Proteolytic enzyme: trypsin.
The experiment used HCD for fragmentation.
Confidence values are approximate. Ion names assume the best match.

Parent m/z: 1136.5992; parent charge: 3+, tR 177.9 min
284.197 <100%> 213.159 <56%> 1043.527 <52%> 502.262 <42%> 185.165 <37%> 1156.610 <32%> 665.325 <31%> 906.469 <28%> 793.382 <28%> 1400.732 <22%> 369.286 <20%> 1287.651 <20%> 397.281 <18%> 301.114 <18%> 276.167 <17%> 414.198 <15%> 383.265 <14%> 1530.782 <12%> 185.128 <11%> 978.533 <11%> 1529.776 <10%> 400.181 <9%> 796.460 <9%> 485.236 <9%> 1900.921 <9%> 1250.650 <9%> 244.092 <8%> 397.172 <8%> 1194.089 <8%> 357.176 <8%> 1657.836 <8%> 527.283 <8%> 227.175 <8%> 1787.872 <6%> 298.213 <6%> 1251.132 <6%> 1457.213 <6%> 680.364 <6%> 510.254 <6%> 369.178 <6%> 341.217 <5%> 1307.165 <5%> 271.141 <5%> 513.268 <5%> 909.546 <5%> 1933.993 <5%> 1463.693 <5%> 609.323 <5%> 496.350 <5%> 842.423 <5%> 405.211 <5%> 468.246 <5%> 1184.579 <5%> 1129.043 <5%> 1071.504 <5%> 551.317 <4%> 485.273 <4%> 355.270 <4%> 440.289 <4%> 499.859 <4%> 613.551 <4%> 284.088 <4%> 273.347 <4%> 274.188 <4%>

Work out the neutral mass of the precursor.
It is 3406.776 Da, since (m/z − 1.00728) × 3 gives that value.

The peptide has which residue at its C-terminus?
Arginine, R.

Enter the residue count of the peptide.
A total of 30 residues.

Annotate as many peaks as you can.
[(185.128, "internal AI"), (185.165, "a2"), (213.159, "b2"), (227.175, "internal II"), (244.092, "internal NE"), (271.141, "internal VGN"), (276.167, "y2"), (284.197, "b3"), (298.213, "internal ILA"), (301.114, "internal GNE"), (341.217, "internal AIVG"), (357.176, "internal NEI"), (369.286, "a4"), (383.265, "internal VAIV"), (397.281, "b4"), (400.181, "internal VGNE"), (405.211, "y3"), (414.198, "internal GNEI"), (485.236, "y4-NH3"), (496.350, "b5"), (502.262, "y4"), (665.325, "y5"), (793.382, "y6"), (796.460, "b8"), (906.469, "y7"), (909.546, "b9"), (1043.527, "y8"), (1156.610, "y9"), (1184.579, "y20-H2O++"), (1287.651, "y10"), (1400.732, "y11"), (1529.776, "y12"), (1530.782, "y12 M+1"), (1657.836, "y13"), (1900.921, "y15")]

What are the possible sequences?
{"IVAIVGNEIILASDVNEQELMLHLQYPETR": "99%"}

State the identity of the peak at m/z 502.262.
m/z: 502.262 | Ion: y4 | Description: the last 4 residues (PETR), charge 1+

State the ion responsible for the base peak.
m/z 284.197, ion b3, the first 3 residues (IVA), charge 1+.